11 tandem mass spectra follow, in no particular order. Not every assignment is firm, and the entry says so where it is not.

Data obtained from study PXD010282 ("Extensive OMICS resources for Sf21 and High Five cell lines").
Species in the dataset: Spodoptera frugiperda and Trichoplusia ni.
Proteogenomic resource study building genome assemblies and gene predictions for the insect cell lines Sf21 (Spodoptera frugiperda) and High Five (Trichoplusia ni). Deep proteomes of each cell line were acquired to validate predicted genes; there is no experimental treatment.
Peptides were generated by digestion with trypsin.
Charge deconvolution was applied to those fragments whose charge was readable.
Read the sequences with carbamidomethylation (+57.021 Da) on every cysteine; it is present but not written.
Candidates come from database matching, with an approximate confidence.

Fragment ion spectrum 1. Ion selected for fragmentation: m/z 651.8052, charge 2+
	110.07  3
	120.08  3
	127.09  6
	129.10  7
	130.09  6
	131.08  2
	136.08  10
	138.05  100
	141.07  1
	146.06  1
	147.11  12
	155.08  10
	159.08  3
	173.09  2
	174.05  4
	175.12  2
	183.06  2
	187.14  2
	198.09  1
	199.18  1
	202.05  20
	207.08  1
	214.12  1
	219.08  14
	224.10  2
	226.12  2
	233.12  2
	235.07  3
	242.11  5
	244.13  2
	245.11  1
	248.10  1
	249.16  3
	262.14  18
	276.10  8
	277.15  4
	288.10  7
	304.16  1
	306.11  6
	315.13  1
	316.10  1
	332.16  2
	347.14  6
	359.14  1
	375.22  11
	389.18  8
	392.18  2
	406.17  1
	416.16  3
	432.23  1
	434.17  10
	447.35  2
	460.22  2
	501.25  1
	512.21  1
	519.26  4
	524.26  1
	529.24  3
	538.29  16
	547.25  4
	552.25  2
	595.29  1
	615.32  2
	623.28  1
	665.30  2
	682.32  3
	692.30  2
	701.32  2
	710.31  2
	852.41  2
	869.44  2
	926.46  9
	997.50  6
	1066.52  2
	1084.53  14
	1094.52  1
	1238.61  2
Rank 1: AM(ox)SAGW(diox)IYLDK [90%]
Modified residues: oxidation on M2 and dioxidation on W6
Intensity explained: 47%
Interpreted peaks: 129.10 -> y1-H2O | 130.09 -> y1-NH3 | 136.08 -> imm Y | 147.11 -> y1 | 155.08 -> b2-CH4SO | 219.08 -> b2 | 242.11 -> b3-CH4SO | 244.13 -> y2-H2O | 245.11 -> y2-NH3 | 262.14 -> y2 | 288.10 -> b3-H2O | 306.11 -> b3 | 347.14 -> internal AGW(diox) | 359.14 -> b4-H2O | 375.22 -> y3 | 389.18 -> internal GW(diox)I | 392.18 -> internal YLD | 406.17 -> a5 | 416.16 -> b5-H2O | 434.17 -> b5 | 460.22 -> internal AGW(diox)I | 538.29 -> y4 | 552.25 -> internal GW(diox)IY | 701.32 -> b7-CH4SO | 852.41 -> y6-NH3 | 869.44 -> y6 | 926.46 -> y7 | 997.50 -> y8 | 1066.52 -> y9-H2O | 1084.53 -> y9

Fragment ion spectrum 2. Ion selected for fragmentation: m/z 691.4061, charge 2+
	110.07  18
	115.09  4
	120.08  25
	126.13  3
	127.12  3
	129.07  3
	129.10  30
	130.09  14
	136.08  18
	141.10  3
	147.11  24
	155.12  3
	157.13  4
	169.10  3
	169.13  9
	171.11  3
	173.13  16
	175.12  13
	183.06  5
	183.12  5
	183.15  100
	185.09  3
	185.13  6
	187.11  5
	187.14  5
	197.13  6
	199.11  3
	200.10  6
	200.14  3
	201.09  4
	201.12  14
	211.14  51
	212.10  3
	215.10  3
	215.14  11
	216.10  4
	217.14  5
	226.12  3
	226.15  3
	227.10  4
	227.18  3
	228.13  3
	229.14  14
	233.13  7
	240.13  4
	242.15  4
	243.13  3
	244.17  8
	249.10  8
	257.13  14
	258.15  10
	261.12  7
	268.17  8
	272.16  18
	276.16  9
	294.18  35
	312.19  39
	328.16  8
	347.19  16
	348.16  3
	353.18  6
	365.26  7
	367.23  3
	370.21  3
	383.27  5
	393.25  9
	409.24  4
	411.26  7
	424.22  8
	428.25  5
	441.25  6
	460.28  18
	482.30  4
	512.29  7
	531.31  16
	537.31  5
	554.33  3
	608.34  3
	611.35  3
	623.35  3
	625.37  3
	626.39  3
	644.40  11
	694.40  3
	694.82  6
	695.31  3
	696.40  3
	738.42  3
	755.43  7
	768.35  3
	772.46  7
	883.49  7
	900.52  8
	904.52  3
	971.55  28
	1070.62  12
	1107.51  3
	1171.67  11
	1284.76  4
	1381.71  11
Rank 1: PLTVAQQLALAEK [99%]
Modified residues: none
Intensity explained: 67%
Interpreted peaks: 129.10 -> y1-H2O | 130.09 -> y1-NH3 | 147.11 -> y1 | 157.13 -> internal LA-CO | 171.11 -> internal VA | 173.13 -> internal TV-CO | 183.12 -> internal TV-H2O | 183.15 -> a2 | 185.13 -> internal LA | 187.14 -> internal LT-CO | 197.13 -> internal LT-H2O | 200.10 -> internal AQ | 201.09 -> internal AE | 201.12 -> internal TV | 211.14 -> b2 | 215.14 -> internal LT | 242.15 -> internal QL | 257.13 -> internal QQ | 258.15 -> y2-H2O | 272.16 -> internal TVA | 276.16 -> y2 | 294.18 -> b3-H2O | 312.19 -> b3 | 328.16 -> internal AQQ | 347.19 -> y3 | 383.27 -> a4 | 393.25 -> b4-H2O | 411.26 -> b4 | 441.25 -> internal AQQL | 460.28 -> y4 | 482.30 -> b5 | 531.31 -> y5 | 626.39 -> y6-H2O | 644.40 -> y6 | 738.42 -> b7 | 755.43 -> y7-NH3 | 772.46 -> y7 | 883.49 -> y8-NH3 | 900.52 -> y8 | 904.52 -> b9-H2O | 971.55 -> y9 | 1070.62 -> y10 | 1171.67 -> y11 | 1284.76 -> y12

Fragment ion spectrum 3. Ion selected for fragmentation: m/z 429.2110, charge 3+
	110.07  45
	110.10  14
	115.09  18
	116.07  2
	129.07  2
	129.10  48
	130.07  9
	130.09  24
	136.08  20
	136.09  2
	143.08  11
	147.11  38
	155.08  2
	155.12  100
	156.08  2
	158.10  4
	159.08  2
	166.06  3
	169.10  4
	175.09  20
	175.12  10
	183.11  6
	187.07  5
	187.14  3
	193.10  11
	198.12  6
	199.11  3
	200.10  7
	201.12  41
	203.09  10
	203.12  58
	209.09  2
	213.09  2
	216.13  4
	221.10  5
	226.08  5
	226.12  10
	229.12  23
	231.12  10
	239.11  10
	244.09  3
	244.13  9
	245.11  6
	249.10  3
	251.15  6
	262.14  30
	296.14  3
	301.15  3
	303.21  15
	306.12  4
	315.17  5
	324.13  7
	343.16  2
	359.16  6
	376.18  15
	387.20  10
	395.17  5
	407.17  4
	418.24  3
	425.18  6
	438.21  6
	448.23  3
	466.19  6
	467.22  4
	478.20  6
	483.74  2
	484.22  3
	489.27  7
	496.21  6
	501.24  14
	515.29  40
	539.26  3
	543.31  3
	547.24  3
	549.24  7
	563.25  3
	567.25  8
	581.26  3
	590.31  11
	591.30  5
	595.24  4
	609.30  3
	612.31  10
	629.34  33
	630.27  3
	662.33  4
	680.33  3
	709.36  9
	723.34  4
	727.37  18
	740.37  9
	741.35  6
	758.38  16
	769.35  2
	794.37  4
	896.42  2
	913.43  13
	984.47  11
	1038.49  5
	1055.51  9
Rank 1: VMAAGEHTINN(deam)K [99%]
Modified residues: deamidation on N11
Intensity explained: 39%
Interpreted peaks: 110.07 -> imm H | 129.10 -> y1-H2O | 130.09 -> y1-NH3 | 147.11 -> y1 | 200.10 -> internal AAG | 203.12 -> a2 | 231.12 -> b2 | 244.13 -> y2-H2O | 245.11 -> y2-NH3 | 262.14 -> y2 | 306.12 -> internal GEH-H2O | 324.13 -> internal GEH | 343.16 -> internal INN(deam) | 359.16 -> y3-NH3 | 376.18 -> y3 | 395.17 -> internal AGEH | 425.18 -> internal GEHT | 483.74 -> y9-H2O^2+ | 484.22 -> y9-NH3^2+ | 489.27 -> y4 | 590.31 -> y5 | 709.36 -> y6-H2O | 727.37 -> y6 | 896.42 -> y8-NH3 | 913.43 -> y8 | 984.47 -> y9 | 1038.49 -> y10-NH3 | 1055.51 -> y10

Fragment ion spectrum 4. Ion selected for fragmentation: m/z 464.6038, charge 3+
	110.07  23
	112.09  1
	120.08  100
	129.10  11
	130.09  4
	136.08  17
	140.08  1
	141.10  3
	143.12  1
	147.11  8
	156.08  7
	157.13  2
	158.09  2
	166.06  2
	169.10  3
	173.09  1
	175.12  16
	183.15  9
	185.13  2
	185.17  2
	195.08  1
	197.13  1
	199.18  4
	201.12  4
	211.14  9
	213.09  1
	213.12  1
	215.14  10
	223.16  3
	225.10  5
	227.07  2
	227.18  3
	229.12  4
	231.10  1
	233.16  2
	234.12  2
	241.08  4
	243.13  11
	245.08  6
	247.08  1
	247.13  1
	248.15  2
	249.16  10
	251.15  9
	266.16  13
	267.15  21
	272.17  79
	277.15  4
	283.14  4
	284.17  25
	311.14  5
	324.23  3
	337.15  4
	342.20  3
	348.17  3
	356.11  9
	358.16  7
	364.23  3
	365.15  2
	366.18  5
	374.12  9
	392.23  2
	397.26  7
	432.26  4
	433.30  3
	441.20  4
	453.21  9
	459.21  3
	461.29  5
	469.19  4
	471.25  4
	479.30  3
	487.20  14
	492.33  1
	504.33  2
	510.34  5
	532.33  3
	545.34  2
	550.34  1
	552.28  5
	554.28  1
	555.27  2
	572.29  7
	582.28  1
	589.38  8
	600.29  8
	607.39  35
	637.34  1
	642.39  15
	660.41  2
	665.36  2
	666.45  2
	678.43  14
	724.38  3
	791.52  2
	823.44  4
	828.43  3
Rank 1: IEEDLIAPLIHK as its M+1 isotope [99%]
Modified residues: none
Intensity explained: 38%
Interpreted peaks: 110.07 -> imm H | 129.10 -> y1-H2O | 130.09 -> y1-NH3 | 147.11 -> y1 | 215.14 -> a2 | 243.13 -> b2 | 266.16 -> y2-H2O | 267.15 -> y2-NH3 | 284.17 -> y2 | 324.23 -> internal PLI | 342.20 -> internal DLI | 356.11 -> internal EED-H2O | 358.16 -> internal EDL | 364.23 -> internal LIH | 374.12 -> internal EED | 397.26 -> y3 | 459.21 -> a4 | 461.29 -> internal PLIH | 469.19 -> b4-H2O | 471.25 -> internal EDLI | 487.20 -> b4 | 492.33 -> y4-H2O | 510.34 -> y4 | 572.29 -> a5 | 582.28 -> b5-H2O | 600.29 -> b5 | 607.39 -> y5 | 678.43 -> y6

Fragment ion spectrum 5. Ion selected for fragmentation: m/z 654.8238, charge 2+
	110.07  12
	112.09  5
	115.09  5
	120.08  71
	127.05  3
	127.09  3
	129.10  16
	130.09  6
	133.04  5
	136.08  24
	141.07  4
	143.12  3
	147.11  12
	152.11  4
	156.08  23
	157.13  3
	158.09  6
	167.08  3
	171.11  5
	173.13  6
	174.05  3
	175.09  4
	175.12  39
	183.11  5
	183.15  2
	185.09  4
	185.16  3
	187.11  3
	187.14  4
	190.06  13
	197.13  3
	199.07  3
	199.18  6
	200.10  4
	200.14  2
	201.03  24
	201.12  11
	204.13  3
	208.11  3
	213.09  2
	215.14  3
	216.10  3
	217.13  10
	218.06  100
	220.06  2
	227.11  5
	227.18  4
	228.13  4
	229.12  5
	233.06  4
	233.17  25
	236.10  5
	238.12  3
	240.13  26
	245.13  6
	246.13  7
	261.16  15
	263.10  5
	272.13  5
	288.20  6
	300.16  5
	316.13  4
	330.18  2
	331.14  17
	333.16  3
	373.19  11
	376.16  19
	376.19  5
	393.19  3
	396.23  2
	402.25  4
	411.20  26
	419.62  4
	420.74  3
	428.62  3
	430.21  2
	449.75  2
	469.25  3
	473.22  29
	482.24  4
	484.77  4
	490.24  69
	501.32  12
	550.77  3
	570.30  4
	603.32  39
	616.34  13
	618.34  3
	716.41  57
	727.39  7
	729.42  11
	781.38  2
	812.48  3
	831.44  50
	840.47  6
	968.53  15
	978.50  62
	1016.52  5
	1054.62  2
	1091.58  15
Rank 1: GCIFDIIPW(diox)R [90%]
Modified residues: dioxidation on W9
Intensity explained: 59%
From protein: Acetyl-CoA carboxylase isoform X1 (LOC118280471, A0A9R0E1S2)
Interpreted peaks: 112.09 -> imm R-NH3 | 120.08 -> imm F | 133.04 -> imm C(cam) | 158.09 -> y1-NH3 | 175.12 -> y1 | 190.06 -> a2 | 199.18 -> internal II-CO | 201.12 -> internal DI-CO | 218.06 -> b2 | 227.18 -> internal II | 229.12 -> internal DI | 233.17 -> internal IF-CO | 261.16 -> internal IF | 263.10 -> internal FD | 316.13 -> internal PW(diox) | 331.14 -> b3 | 376.16 -> y2-NH3 | 393.19 -> y2 | 473.22 -> y3-NH3 | 490.24 -> y3 | 603.32 -> y4 | 716.41 -> y5 | 831.44 -> y6 | 978.50 -> y7 | 1091.58 -> y8

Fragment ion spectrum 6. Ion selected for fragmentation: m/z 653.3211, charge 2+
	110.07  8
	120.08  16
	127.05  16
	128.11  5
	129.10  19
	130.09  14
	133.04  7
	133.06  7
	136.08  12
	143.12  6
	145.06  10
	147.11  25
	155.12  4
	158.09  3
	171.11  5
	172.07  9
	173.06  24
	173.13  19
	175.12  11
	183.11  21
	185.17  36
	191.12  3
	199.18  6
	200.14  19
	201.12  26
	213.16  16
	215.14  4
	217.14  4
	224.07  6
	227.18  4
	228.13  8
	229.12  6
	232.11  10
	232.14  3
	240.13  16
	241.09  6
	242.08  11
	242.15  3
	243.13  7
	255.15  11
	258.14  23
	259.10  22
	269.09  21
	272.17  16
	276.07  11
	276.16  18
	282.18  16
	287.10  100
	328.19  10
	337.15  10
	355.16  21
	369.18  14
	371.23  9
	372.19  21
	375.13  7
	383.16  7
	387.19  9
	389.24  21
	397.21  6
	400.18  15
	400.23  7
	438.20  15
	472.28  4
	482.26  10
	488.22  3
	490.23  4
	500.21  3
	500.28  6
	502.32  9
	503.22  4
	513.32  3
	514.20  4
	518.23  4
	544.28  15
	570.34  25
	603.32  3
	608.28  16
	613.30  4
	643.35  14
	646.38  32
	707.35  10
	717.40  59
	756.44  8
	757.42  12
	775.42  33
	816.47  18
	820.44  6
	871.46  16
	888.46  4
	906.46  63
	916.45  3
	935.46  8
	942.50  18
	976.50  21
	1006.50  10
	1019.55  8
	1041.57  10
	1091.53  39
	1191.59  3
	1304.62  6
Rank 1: N(deam)GNIMEGSLLEK [65%]; NGN(deam)IMEGSLLEK [35%]
These differ only in where the modification sits.
From protein: Motile sperm domain-containing protein 2-like (LOC118281058, A0A2H1WZP6)
Interpreted peaks (best match): 129.10 -> y1-H2O | 130.09 -> y1-NH3 | 145.06 -> a2 | 147.11 -> y1 | 173.06 -> b2 | 258.14 -> y2-H2O | 259.10 -> a3 | 269.09 -> b3-H2O | 276.16 -> y2 | 287.10 -> b3 | 371.23 -> y3-H2O | 372.19 -> a4 | 383.16 -> b4-NH3 | 387.19 -> internal EGSL | 389.24 -> y3 | 400.18 -> b4 | 488.22 -> internal NIME | 502.32 -> y4 | 514.20 -> b5-NH3 | 646.38 -> y6 | 757.42 -> y7-H2O | 775.42 -> y7 | 888.46 -> y8-H2O | 906.46 -> y8 | 1019.55 -> y9

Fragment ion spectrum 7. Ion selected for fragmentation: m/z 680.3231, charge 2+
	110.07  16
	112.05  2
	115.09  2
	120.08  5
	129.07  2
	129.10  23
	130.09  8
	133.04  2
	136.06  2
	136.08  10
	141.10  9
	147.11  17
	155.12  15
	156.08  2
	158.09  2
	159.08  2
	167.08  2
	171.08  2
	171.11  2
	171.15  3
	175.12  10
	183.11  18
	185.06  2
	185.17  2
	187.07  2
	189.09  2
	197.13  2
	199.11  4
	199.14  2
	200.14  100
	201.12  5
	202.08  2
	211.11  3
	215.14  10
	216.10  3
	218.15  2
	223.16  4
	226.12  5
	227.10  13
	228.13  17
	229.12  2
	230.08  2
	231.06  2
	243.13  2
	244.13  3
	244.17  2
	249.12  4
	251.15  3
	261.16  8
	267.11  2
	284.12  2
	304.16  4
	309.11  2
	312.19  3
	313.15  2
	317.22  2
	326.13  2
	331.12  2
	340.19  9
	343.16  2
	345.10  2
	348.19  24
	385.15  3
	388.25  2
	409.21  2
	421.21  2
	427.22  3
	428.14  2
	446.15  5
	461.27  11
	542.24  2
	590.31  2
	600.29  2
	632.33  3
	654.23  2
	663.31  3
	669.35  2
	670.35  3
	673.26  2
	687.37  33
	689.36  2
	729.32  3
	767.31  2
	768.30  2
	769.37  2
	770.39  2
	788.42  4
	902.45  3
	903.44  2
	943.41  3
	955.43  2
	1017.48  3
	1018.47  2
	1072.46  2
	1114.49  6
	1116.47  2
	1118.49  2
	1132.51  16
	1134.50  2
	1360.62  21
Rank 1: NIDDNTPEISNK [99%]
Modified residues: none
Intensity explained: 64%
Cleavage: one end was not made by the enzyme
Interpreted peaks: 129.10 -> y1-H2O | 130.09 -> y1-NH3 | 147.11 -> y1 | 171.11 -> internal TP-CO | 183.11 -> internal IS-H2O | 199.11 -> internal TP | 200.14 -> a2 | 201.12 -> internal IS | 202.08 -> internal SN | 211.11 -> b2-NH3 | 215.14 -> internal EI-CO | 216.10 -> internal NT | 227.10 -> internal PE | 228.13 -> b2 | 229.12 -> internal ID | 230.08 -> internal DN | 231.06 -> internal DD | 243.13 -> internal EI | 244.13 -> y2-NH3 | 261.16 -> y2 | 313.15 -> internal NTP | 326.13 -> b3-NH3 | 331.12 -> internal DNT | 340.19 -> internal PEI | 343.16 -> b3 | 345.10 -> internal DDN | 348.19 -> y3 | 427.22 -> internal PEIS | 446.15 -> internal DDNT | 461.27 -> y4 | 670.35 -> y6-NH3 | 687.37 -> y6 | 788.42 -> y7 | 902.45 -> y8 | 1017.48 -> y9 | 1114.49 -> y10-H2O | 1132.51 -> y10

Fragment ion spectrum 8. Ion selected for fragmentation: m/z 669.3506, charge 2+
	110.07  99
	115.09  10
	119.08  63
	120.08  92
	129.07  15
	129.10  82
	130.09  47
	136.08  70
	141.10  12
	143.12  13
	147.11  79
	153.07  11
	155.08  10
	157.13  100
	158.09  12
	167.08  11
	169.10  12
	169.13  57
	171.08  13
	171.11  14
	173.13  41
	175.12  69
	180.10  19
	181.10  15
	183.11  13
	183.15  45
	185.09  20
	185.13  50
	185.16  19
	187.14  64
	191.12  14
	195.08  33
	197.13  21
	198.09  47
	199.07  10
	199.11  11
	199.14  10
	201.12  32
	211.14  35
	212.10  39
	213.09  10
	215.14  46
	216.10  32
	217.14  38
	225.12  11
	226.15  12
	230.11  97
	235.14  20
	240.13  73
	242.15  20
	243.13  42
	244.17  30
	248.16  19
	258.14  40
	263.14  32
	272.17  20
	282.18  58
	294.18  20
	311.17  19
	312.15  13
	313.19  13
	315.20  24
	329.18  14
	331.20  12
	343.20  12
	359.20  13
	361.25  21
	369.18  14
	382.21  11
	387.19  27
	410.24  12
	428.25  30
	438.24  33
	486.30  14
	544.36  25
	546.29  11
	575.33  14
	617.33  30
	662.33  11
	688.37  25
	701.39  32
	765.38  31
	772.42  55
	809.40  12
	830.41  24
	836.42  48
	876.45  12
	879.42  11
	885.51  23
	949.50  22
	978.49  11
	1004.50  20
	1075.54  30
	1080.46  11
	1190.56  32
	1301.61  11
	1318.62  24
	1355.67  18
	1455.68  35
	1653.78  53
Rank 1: GSLEIAGM(ox)AELTK as its M+2 isotope [85%]
Modified residues: oxidation on M8
Intensity explained: 21%
Interpreted peaks: 129.10 -> y1-H2O | 130.09 -> y1-NH3 | 147.11 -> y1 | 240.13 -> b3-H2O | 248.16 -> y2 | 258.14 -> b3 | 359.20 -> a4 | 361.25 -> y3 | 369.18 -> b4-H2O | 387.19 -> b4 | 701.39 -> y7-CH4SO | 765.38 -> y7 | 772.42 -> y8-CH4SO | 836.42 -> y8 | 885.51 -> y9-CH4SO | 949.50 -> y9

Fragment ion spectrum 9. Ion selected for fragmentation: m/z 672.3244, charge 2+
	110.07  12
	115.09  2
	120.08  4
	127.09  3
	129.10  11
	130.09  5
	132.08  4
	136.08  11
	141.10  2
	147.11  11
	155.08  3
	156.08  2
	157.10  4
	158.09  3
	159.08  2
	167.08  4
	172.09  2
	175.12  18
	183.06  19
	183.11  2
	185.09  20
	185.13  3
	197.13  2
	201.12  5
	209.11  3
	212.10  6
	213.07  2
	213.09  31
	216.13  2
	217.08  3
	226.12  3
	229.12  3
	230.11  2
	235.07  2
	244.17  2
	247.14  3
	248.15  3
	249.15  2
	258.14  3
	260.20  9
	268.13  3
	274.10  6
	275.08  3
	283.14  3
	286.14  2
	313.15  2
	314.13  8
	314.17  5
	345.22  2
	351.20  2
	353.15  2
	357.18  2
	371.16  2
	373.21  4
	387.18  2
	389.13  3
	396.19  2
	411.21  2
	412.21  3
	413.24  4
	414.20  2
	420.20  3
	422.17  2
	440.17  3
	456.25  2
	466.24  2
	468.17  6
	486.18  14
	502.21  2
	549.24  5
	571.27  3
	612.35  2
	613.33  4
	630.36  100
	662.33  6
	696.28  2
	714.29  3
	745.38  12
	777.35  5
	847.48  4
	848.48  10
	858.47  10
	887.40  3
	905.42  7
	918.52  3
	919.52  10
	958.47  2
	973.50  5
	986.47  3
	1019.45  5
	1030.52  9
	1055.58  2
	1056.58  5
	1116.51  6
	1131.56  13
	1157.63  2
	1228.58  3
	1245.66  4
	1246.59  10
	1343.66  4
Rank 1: PDTGDIDPSTAVR [99%]
Modified residues: none
Intensity explained: 52%
Cleavage: one end was not made by the enzyme
Interpreted peaks: 158.09 -> y1-NH3 | 159.08 -> internal TG | 175.12 -> y1 | 185.09 -> a2 | 201.12 -> internal DI-CO | 213.09 -> b2 | 217.08 -> internal DT | 229.12 -> internal DI | 274.10 -> internal DTG | 286.14 -> a3 | 314.13 -> b3 | 345.22 -> y3 | 353.15 -> b4-H2O | 357.18 -> internal PSTA | 371.16 -> b4 | 389.13 -> internal DTGD | 468.17 -> b5-H2O | 486.18 -> b5 | 612.35 -> y6-H2O | 613.33 -> y6-NH3 | 630.36 -> y6 | 696.28 -> b7-H2O | 714.29 -> b7 | 745.38 -> y7 | 858.47 -> y8 | 973.50 -> y9 | 1030.52 -> y10 | 1131.56 -> y11 | 1228.58 -> y12-H2O | 1246.59 -> y12

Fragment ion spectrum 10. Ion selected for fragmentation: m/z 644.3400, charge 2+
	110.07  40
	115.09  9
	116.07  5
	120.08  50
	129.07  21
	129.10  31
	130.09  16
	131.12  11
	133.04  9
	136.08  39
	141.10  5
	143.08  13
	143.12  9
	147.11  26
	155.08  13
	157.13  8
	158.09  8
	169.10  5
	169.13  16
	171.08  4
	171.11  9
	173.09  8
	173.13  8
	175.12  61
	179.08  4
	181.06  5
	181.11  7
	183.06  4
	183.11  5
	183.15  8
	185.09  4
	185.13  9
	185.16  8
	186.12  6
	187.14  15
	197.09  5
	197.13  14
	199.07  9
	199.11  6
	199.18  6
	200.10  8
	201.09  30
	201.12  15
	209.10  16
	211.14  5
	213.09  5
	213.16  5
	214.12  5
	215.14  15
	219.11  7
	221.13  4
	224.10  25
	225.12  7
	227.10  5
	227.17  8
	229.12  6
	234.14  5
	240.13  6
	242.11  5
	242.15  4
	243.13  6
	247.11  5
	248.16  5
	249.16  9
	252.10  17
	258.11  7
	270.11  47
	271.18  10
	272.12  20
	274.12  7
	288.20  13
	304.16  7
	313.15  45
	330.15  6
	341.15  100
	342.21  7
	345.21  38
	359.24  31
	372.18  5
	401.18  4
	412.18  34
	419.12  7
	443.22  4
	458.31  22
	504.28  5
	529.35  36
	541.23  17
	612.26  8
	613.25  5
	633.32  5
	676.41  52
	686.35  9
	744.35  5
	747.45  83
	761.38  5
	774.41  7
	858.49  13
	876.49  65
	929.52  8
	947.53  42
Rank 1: E(-h2o)SAAAEAFAVALR [75%]; ES(-h2o)AAAEAFAVALR [15%]
These differ only in where the modification sits.
Interpreted peaks (best match): 115.09 -> internal AA-CO | 120.08 -> imm F | 143.08 -> internal AA | 143.12 -> internal AV-CO | 157.13 -> internal AL-CO | 158.09 -> y1-NH3 | 171.08 -> a2 | 171.11 -> internal AV | 173.09 -> internal AE-CO | 175.12 -> y1 | 181.06 -> b2-H2O | 185.13 -> internal AL | 199.07 -> b2 | 201.09 -> internal AE | 214.12 -> internal AAA | 219.11 -> internal AF | 242.11 -> a3 | 242.15 -> internal AVA | 252.10 -> b3-H2O | 270.11 -> b3 | 271.18 -> y2-NH3 | 272.12 -> internal AAE | 288.20 -> y2 | 313.15 -> a4 | 341.15 -> b4 | 342.21 -> y3-NH3 | 359.24 -> y3 | 412.18 -> b5 | 458.31 -> y4 | 529.35 -> y5 | 541.23 -> b6 | 612.26 -> b7 | 676.41 -> y6 | 747.45 -> y7 | 858.49 -> y8-H2O | 876.49 -> y8 | 929.52 -> y9-H2O | 947.53 -> y9

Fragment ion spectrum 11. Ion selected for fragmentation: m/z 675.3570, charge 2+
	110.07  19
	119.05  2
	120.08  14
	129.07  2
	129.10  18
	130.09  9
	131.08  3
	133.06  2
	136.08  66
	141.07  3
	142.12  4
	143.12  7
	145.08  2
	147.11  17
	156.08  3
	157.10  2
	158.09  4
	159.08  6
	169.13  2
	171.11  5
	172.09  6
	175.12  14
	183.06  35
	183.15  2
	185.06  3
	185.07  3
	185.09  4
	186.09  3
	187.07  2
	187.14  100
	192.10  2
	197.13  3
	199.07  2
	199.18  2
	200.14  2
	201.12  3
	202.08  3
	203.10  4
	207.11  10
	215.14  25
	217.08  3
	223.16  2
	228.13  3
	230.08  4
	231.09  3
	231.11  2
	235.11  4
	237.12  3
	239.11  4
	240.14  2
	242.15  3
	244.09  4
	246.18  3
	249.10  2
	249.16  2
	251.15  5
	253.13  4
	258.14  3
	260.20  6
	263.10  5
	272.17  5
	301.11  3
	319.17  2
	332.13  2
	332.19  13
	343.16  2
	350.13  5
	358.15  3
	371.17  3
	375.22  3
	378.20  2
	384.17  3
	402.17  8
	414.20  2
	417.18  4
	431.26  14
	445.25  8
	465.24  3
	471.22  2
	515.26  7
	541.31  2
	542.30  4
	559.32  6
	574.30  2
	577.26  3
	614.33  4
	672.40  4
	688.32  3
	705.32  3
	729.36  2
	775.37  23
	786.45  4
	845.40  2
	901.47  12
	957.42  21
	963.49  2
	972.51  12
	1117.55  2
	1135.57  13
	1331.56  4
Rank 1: TIYAN(deam)NLQVGQK [98%]
Modified residues: deamidation on N5
Intensity explained: 54%
Interpreted peaks: 129.10 -> y1-H2O | 130.09 -> y1-NH3 | 136.08 -> imm Y | 147.11 -> y1 | 157.10 -> internal VG | 158.09 -> internal GQ-CO | 159.08 -> internal AN(deam)-CO | 186.09 -> internal GQ | 187.07 -> internal AN(deam) | 187.14 -> a2 | 197.13 -> b2-H2O | 200.14 -> internal NL-CO | 202.08 -> internal N(deam)N-CO | 207.11 -> internal YA-CO | 215.14 -> b2 | 228.13 -> internal NL | 230.08 -> internal N(deam)N | 235.11 -> internal YA | 242.15 -> internal LQ | 258.14 -> y2-NH3 | 301.11 -> internal AN(deam)N | 332.19 -> y3 | 343.16 -> internal N(deam)NL | 350.13 -> internal YAN(deam) | 378.20 -> b3 | 414.20 -> internal AN(deam)NL | 431.26 -> y4 | 471.22 -> internal N(deam)NLQ | 559.32 -> y5 | 672.40 -> y6 | 786.45 -> y7 | 901.47 -> y8 | 972.51 -> y9 | 1135.57 -> y10